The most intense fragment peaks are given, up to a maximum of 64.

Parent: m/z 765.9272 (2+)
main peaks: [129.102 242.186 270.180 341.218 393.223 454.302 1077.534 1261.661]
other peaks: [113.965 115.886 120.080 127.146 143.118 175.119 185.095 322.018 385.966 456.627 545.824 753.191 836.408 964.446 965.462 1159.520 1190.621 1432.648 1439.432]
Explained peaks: F immonium 120.080 | a1 129.102 | y1 175.119 | a2 242.186 | b2 270.180 | b3 341.218 | y3 393.223 | b4 454.302 | y7 836.408 | y8 964.446 | y9 1077.534 | y10 1190.621 | y11 1261.661
Candidate: (cam)-VLALIQAWADAFR (confidence 60%)

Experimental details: Source species: Sus scrofa domesticus. Proteolysis: trypsin. Acquired on Q Exactive HF with HCD.